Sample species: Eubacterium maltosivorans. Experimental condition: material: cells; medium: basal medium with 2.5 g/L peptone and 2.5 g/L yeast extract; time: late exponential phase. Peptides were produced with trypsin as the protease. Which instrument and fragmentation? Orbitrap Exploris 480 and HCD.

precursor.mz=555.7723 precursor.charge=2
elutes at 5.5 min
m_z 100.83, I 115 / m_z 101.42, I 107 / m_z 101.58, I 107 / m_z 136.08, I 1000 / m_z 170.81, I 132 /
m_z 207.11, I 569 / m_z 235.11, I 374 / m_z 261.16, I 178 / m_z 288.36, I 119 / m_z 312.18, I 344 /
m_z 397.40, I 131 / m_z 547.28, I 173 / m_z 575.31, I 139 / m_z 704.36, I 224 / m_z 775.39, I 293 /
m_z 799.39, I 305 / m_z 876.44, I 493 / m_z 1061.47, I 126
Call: YATAETNVNK (prob. 0.99)
Modified residues: none
Elemental formula: C47H75N13O18
Intensity explained: 66%
Bond coverage: 5 of 9
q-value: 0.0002
From protein: Toxic anion resistance protein (CPZ25_000255, A0A4P9C3D2)
Position in protein: 140-149
Protein's organism: Eubacterium maltosivorans
Measured neutral mass: 1109.530 Da
Order not fixed by the main ion series: Y1-A2, T6-V8, N9-K10
Explained peaks:
261.16: y2 +NK
575.31: y5 +TNV
704.36: y6 +E
775.39: y7 +A
876.44: y8 +T
235.11: b2 +YA
207.11: a2
136.08: Imm-Y